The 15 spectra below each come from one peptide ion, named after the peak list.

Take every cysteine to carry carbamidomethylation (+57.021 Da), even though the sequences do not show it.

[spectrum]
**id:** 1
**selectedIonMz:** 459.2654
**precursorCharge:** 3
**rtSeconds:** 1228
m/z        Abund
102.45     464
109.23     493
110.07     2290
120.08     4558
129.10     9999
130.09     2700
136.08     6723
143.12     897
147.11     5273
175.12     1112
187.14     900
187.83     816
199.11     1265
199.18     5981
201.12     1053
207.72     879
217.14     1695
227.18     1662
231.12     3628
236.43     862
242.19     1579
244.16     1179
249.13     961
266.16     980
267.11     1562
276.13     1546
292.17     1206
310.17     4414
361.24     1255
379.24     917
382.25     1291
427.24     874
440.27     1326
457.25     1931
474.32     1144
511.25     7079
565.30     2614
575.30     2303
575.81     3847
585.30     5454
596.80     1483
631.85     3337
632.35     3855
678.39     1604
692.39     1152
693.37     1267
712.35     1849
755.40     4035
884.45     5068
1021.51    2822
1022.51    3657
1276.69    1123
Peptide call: ILKHEGLGAFYK (confidence 90%)
Mass error: +6.1 ppm | Bonds covered: 10 of 11 | Precursor neutral mass: 1374.774 Da
Annotation:
* 147.11 = y(1)+
* 310.17 = y(2)+
* 457.25 = y(3)+
* 585.30 = y(5)+
* 755.40 = y(7)+
* 884.45 = y(8)+
* 1021.51 = y(9)+
* 511.25 = y(9)++
* 575.30 = y(10)++
* 631.85 = y(11)++
* 227.18 = b(2)+
* 678.39 = b(6)+
* 129.10 = y(1)-H2O+
* 130.09 = y(1)-NH3+
* 292.17 = y(2)-H2O+
* 474.32 = b(4)-H2O+
* 199.18 = a(2)+
* 242.19 = internal-LK
* 266.16 = internal-KH
* 267.11 = internal-HE
* 276.13 = internal-GAF
* 379.24 = internal-LKH
* 110.07 = imm. H
* 120.08 = imm. F
* 136.08 = imm. Y
* 632.35 = y(11)++ iso1

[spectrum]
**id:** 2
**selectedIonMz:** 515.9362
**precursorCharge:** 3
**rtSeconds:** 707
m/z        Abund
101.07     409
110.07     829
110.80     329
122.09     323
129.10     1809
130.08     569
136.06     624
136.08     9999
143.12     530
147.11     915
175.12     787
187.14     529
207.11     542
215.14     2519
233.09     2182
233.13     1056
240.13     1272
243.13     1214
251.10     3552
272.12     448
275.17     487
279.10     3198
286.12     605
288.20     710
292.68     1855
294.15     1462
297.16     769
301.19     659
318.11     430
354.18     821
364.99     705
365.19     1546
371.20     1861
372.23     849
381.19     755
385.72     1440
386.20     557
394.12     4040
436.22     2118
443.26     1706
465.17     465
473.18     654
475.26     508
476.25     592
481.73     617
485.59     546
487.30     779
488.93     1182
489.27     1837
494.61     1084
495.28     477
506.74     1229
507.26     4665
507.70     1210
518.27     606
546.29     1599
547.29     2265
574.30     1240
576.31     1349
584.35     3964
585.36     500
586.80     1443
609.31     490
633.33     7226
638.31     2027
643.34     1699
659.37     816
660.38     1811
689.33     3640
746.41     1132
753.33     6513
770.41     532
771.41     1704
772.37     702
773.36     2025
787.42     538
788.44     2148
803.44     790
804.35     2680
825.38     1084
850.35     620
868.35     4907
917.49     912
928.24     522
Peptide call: M[Oxidation]LLHEGQHPAQLR (confidence 90%)
Mass error: -0.9 ppm | Bonds covered: 8 of 12 | Precursor neutral mass: 1544.787 Da
Annotation:
* 175.12 = y(1)+
* 288.20 = y(2)+
* 487.30 = y(4)+
* 584.35 = y(5)+
* 292.68 = y(5)++
* 518.27 = y(9)++
* 586.80 = y(10)++
* 643.34 = y(11)++
* 825.38 = b(7)+
* 481.73 = b(8)++
* 576.31 = b(5)-CH4SO+
* 633.33 = b(6)-CH4SO+
* 233.13 = a(2)+
* 494.61 = precursor-CH4SO+++
* 101.07 = imm. Q
* 110.07 = imm. H

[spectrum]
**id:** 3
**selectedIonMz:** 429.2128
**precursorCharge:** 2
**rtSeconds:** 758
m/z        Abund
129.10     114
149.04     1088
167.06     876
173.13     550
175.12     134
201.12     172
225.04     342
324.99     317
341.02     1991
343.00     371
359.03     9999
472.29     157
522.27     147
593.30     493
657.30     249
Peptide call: SLATYM[Oxidation]R (confidence 90%)
Mass error: -0.3 ppm | Bonds covered: 2 of 6 | Precursor neutral mass: 856.411 Da
Annotation:
* 175.12 = y(1)+
* 657.30 = y(5)+
* 201.12 = b(2)+
* 522.27 = y(4)-CH4SO+
* 593.30 = y(5)-CH4SO+
* 173.13 = a(2)+

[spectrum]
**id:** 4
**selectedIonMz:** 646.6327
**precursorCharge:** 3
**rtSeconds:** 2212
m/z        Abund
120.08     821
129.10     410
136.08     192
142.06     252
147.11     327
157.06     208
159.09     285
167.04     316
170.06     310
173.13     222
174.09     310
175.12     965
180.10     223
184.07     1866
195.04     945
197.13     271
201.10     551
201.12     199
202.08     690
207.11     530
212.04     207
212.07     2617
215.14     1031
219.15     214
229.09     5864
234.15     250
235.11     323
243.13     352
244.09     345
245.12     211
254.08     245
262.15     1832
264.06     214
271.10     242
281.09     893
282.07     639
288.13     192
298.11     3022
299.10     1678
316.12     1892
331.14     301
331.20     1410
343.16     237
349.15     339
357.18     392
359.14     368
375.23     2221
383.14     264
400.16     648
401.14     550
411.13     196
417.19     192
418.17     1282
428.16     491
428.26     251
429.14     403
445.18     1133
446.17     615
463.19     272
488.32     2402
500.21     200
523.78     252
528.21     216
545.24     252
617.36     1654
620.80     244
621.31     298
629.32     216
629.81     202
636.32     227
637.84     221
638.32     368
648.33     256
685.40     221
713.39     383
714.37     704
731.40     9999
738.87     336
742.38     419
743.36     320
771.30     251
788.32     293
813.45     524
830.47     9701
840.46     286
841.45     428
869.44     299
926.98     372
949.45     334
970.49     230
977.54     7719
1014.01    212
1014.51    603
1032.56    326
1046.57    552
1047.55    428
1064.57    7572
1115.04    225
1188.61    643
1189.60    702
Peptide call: NSNM[Oxidation]GFWDDAVKEVGPR (confidence 90%)
Mass error: +1.3 ppm | Bonds covered: 6 of 16 | Precursor neutral mass: 1936.876 Da
Annotation:
* 175.12 = y(1)+
* 428.26 = y(4)+
* 685.40 = y(6)+
* 636.32 = y(11)++
* 202.08 = b(2)+
* 316.12 = b(3)+
* 184.07 = b(2)-H2O+
* 298.11 = b(3)-H2O+
* 299.10 = b(3)-NH3+
* 174.09 = a(2)+
* 288.13 = a(3)+
* 120.08 = imm. F
* 159.09 = imm. W

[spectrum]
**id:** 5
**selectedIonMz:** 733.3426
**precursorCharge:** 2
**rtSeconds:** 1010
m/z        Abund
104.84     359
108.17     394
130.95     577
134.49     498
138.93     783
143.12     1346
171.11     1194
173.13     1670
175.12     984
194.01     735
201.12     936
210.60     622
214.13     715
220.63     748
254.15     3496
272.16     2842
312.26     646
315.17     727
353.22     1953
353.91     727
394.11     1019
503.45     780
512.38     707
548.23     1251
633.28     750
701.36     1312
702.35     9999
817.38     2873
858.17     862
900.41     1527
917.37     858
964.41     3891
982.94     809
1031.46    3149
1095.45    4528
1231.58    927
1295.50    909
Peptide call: AVTVMM[Oxidation]DPNSTQR (confidence 98%)
Mass error: +0.4 ppm | Bonds covered: 7 of 12 | Precursor neutral mass: 1464.671 Da
Annotation:
* 175.12 = y(1)+
* 702.35 = y(6)+
* 817.38 = y(7)+
* 964.41 = y(8)+
* 1095.45 = y(9)+
* 548.23 = y(9)++
* 171.11 = b(2)+
* 272.16 = b(3)+
* 900.41 = y(8)-CH4SO+
* 1031.46 = y(9)-CH4SO+
* 254.15 = b(3)-H2O+
* 353.22 = b(4)-H2O+
* 143.12 = a(2)+
* 173.13 = internal-VT-CO
* 201.12 = internal-VT
* 394.11 = internal-MM[Oxidation]D

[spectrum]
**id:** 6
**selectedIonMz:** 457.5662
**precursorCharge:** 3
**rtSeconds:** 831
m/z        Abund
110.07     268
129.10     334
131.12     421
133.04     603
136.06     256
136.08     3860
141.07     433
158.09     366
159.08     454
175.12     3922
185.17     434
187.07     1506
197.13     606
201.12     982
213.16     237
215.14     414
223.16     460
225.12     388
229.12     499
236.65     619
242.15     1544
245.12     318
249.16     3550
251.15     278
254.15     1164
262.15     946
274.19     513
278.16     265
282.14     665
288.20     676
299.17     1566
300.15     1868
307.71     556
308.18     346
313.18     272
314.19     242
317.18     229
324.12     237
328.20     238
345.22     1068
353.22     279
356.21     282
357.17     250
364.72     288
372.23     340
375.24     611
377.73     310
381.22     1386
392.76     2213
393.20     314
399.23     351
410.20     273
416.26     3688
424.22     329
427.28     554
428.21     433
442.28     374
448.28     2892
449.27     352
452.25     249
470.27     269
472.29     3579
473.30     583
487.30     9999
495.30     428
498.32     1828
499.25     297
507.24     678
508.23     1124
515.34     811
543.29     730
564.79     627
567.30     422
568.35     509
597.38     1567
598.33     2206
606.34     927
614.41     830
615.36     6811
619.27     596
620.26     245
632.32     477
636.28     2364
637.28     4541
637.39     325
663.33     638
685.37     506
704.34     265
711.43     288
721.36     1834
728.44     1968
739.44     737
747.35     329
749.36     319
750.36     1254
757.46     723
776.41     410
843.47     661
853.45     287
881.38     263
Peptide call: EIRPQDCPISR (confidence 99%)
Mass error: -0.3 ppm | Bonds covered: 8 of 10 | Precursor neutral mass: 1369.677 Da
Annotation:
* 175.12 = y(1)+
* 262.15 = y(2)+
* 375.24 = y(3)+
* 472.29 = y(4)+
* 236.65 = y(4)++
* 632.32 = y(5)+
* 747.35 = y(6)+
* 564.79 = y(9)++
* 399.23 = b(3)+
* 158.09 = y(1)-NH3+
* 245.12 = y(2)-NH3+
* 225.12 = b(2)-H2O+
* 381.22 = b(3)-H2O+
* 606.34 = b(5)-H2O+
* 721.36 = b(6)-H2O+
* 215.14 = a(2)+
* 133.04 = imm. C(cam)

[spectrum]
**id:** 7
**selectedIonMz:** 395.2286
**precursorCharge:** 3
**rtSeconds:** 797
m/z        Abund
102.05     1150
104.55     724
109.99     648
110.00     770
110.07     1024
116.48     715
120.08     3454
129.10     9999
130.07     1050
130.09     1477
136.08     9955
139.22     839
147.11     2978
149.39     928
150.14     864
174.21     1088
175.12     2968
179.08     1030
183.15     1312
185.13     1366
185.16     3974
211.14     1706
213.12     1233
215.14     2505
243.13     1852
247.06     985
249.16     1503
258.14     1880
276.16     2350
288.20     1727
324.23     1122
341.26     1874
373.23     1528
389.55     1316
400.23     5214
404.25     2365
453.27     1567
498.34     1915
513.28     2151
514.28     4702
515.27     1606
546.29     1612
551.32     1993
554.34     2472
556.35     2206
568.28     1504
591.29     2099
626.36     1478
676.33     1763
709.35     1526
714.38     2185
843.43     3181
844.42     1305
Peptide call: KVIEYFKEK (confidence 99%)
Mass error: -0.8 ppm | Bonds covered: 6 of 8 | Precursor neutral mass: 1182.664 Da
Annotation:
* 147.11 = y(1)+
* 276.16 = y(2)+
* 404.25 = y(3)+
* 551.32 = y(4)+
* 714.38 = y(5)+
* 843.43 = y(6)+
* 341.26 = b(3)+
* 129.10 = y(1)-H2O+
* 130.09 = y(1)-NH3+
* 258.14 = y(2)-H2O+
* 211.14 = b(2)-NH3+
* 324.23 = b(3)-NH3+
* 453.27 = b(4)-NH3+
* 389.55 = precursor-NH3+++
* 568.28 = internal-EYFK
* 102.05 = imm. E
* 120.08 = imm. F
* 136.08 = imm. Y

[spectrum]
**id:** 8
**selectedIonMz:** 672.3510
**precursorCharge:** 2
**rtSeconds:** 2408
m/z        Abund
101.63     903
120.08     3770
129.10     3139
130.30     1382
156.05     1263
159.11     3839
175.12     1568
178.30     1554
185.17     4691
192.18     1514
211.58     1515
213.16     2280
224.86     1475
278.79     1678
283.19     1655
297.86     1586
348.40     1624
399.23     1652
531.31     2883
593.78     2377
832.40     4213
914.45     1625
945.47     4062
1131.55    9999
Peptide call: VIGELGEDGWIR (confidence 90%)
Mass error: -0.5 ppm | Bonds covered: 5 of 11 | Precursor neutral mass: 1342.687 Da
Annotation:
* 175.12 = y(1)+
* 531.31 = y(4)+
* 832.40 = y(7)+
* 945.47 = y(8)+
* 1131.55 = y(10)+
* 213.16 = b(2)+
* 399.23 = b(4)+
* 185.17 = a(2)+

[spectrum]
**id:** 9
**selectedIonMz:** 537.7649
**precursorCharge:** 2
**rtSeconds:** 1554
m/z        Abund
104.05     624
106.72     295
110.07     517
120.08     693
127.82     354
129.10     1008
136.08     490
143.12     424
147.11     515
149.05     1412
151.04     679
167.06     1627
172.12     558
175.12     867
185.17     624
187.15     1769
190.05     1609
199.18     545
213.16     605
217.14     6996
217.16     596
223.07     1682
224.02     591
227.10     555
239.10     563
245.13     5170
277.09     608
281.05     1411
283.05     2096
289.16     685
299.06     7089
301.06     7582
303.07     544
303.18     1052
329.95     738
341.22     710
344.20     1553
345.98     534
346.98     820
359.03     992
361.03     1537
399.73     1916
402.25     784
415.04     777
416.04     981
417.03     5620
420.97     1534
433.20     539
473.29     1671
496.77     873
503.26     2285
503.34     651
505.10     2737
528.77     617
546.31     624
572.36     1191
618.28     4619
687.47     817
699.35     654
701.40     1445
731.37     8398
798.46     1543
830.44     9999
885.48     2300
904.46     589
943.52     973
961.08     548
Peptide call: [Acetyl]-M[Oxidation]SPEVALNR (confidence 90%)
Mass error: -2.1 ppm | Bonds covered: 8 of 8 | Precursor neutral mass: 1073.515 Da
Annotation:
* 175.12 = y(1)+
* 289.16 = y(2)+
* 402.25 = y(3)+
* 473.29 = y(4)+
* 572.36 = y(5)+
* 701.40 = y(6)+
* 798.46 = y(7)+
* 399.73 = y(7)++
* 885.48 = y(8)+
* 190.05 = b(1)+
* 277.09 = b(2)+
* 528.77 = precursor-H2O++
* 104.05 = imm. M

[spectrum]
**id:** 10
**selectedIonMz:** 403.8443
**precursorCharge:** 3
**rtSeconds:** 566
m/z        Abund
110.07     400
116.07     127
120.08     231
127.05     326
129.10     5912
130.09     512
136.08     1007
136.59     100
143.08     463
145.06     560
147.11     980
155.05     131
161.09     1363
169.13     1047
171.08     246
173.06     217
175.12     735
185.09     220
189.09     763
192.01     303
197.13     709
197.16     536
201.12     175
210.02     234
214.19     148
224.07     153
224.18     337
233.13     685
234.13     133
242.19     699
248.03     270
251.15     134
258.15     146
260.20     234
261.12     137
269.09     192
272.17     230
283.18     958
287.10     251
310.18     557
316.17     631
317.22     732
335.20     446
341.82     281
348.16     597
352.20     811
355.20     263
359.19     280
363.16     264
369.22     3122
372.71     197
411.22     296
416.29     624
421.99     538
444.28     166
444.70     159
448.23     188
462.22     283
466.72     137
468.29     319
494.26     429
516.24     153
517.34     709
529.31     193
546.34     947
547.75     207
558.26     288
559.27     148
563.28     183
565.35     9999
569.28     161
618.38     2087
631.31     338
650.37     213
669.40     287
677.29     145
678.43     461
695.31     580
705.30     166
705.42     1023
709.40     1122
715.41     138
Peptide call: DGNDLHM[Oxidation]TYK (confidence 90%)
Mass error: -1.7 ppm | Bonds covered: 8 of 9 | Precursor neutral mass: 1208.511 Da
Annotation:
* 147.11 = y(1)+
* 310.18 = y(2)+
* 411.22 = y(3)+
* 558.26 = y(4)+
* 695.31 = y(5)+
* 348.16 = y(5)++
* 462.22 = y(7)++
* 547.75 = y(9)++
* 173.06 = b(2)+
* 287.10 = b(3)+
* 129.10 = y(1)-H2O+
* 130.09 = y(1)-NH3+
* 494.26 = y(4)-CH4SO+
* 631.31 = y(5)-CH4SO+
* 316.17 = y(5)-CH4SO++
* 155.05 = b(2)-H2O+
* 269.09 = b(3)-H2O+
* 145.06 = a(2)+
* 110.07 = imm. H
* 136.08 = imm. Y

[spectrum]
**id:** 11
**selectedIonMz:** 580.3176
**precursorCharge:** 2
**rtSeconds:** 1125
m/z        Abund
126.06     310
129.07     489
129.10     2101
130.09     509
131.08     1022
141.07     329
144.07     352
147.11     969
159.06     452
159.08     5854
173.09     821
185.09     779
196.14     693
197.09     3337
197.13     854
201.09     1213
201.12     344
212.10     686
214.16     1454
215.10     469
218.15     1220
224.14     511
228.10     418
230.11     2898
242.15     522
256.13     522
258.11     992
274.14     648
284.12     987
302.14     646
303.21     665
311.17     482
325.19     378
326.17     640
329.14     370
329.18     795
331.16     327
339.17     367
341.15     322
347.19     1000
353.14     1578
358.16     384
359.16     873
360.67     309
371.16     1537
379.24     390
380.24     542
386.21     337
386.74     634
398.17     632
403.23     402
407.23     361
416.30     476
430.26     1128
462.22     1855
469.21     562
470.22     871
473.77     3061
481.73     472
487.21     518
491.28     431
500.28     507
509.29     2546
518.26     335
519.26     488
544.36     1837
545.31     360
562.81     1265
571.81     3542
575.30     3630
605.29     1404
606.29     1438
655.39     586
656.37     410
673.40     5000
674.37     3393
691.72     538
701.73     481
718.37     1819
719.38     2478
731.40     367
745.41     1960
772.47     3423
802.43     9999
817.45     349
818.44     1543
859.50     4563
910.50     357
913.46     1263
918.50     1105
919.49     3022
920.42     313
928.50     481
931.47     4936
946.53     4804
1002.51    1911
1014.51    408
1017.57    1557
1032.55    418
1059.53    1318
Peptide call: QLTVLSDQQK (confidence 90%)
Mass error: -3.3 ppm | Bonds covered: 7 of 9 | Precursor neutral mass: 1158.621 Da
Annotation:
* 147.11 = y(1)+
* 403.23 = y(3)+
* 518.26 = y(4)+
* 605.29 = y(5)+
* 718.37 = y(6)+
* 817.45 = y(7)+
* 918.50 = y(8)+
* 242.15 = b(2)+
* 129.10 = y(1)-H2O+
* 130.09 = y(1)-NH3+
* 224.14 = b(2)-H2O+
* 325.19 = b(3)-H2O+
* 326.17 = b(3)-NH3+
* 214.16 = a(2)+
* 571.81 = precursor-NH3++

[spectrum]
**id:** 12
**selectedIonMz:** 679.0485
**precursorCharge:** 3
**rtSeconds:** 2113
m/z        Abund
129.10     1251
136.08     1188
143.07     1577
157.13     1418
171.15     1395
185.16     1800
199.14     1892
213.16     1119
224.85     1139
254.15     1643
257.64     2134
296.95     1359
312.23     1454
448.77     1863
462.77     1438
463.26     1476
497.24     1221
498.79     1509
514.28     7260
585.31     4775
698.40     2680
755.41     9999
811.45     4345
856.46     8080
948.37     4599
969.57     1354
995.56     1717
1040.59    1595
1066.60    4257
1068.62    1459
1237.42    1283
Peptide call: VRELQGQIAAITGIAPGGQR (confidence 90%)
Mass error: -4.8 ppm | Bonds covered: 9 of 19 | Precursor neutral mass: 2034.124 Da
Annotation:
* 514.28 = y(5)+
* 257.64 = y(5)++
* 585.31 = y(6)+
* 698.40 = y(7)+
* 755.41 = y(8)+
* 856.46 = y(9)+
* 1040.59 = y(11)+
* 811.45 = b(7)+
* 462.77 = b(8)++
* 995.56 = b(9)+
* 1066.60 = b(10)+
* 497.24 = y(5)-NH3+

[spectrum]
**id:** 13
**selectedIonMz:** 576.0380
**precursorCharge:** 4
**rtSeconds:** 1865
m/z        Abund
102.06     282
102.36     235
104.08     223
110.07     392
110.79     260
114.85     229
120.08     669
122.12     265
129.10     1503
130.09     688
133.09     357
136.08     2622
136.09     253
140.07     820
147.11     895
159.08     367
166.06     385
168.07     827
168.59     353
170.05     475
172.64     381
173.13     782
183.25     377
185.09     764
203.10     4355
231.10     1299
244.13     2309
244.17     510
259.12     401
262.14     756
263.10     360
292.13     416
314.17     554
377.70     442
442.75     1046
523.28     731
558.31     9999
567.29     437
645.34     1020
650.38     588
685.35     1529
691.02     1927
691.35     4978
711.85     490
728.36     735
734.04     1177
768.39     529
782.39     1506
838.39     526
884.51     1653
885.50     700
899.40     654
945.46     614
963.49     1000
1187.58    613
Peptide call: TESYRDFIYQNPHIFKDK (confidence 90%)
Mass error: +0.1 ppm | Bonds covered: 8 of 17 | Precursor neutral mass: 2300.123 Da
Annotation:
* 147.11 = y(1)+
* 262.14 = y(2)+
* 650.38 = y(5)+
* 884.51 = y(7)+
* 442.75 = y(7)++
* 645.34 = y(10)++
* 691.02 = y(16)+++
* 734.04 = y(17)+++
* 231.10 = b(2)+
* 899.40 = b(7)+
* 129.10 = y(1)-H2O+
* 130.09 = y(1)-NH3+
* 244.13 = y(2)-H2O+
* 203.10 = a(2)+
* 102.06 = imm. E
* 110.07 = imm. H
* 120.08 = imm. F
* 136.08 = imm. Y

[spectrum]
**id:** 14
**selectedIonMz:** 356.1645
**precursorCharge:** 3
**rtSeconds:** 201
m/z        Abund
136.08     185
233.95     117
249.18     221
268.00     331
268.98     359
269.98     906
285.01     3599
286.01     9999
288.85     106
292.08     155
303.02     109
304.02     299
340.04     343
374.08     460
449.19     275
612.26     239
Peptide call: KYYYNCR (confidence 90%)
Mass error: +1.4 ppm | Bonds covered: 2 of 6 | Precursor neutral mass: 1065.472 Da
Annotation:
* 449.19 = y(3)+
* 612.26 = y(4)+
* 136.08 = imm. Y

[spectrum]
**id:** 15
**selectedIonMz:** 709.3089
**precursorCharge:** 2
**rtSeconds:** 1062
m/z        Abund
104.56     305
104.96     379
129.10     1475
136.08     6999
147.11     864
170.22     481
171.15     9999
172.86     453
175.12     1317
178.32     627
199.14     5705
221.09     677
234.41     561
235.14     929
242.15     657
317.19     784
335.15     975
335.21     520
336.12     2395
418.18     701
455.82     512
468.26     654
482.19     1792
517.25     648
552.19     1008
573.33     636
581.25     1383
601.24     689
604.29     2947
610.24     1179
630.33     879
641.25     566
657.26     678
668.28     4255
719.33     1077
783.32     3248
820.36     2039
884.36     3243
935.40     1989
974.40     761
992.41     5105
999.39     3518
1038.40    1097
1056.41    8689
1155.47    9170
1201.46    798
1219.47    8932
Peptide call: VVYGDTDSVM[Oxidation]CR (confidence 99%)
Mass error: +1.3 ppm | Bonds covered: 10 of 11 | Precursor neutral mass: 1416.603 Da
Annotation:
* 175.12 = y(1)+
* 335.15 = y(2)+
* 482.19 = y(3)+
* 581.25 = y(4)+
* 668.28 = y(5)+
* 783.32 = y(6)+
* 884.36 = y(7)+
* 999.39 = y(8)+
* 1056.41 = y(9)+
* 1219.47 = y(10)+
* 610.24 = y(10)++
* 199.14 = b(2)+
* 418.18 = y(3)-CH4SO+
* 517.25 = y(4)-CH4SO+
* 604.29 = y(5)-CH4SO+
* 820.36 = y(7)-CH4SO+
* 992.41 = y(9)-CH4SO+
* 1038.40 = y(9)-H2O+
* 1155.47 = y(10)-CH4SO+
* 1201.46 = y(10)-H2O+
* 601.24 = y(10)-H2O++
* 171.15 = a(2)+
* 221.09 = internal-YG
* 336.12 = internal-YGD
* 136.08 = imm. Y

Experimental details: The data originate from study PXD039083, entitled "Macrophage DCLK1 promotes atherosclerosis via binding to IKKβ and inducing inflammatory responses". The sample analysed here came from Homo sapiens. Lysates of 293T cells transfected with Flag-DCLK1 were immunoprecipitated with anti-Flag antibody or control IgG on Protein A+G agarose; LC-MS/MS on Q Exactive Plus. The sample: strain: HEK293T; material: cell lysate immunoprecipitate; genotype: Flag-DCLK1 overexpression; extract: co-immunoprecipitation. enzyme=trypsin. Measured on Q Exactive Plus (HCD).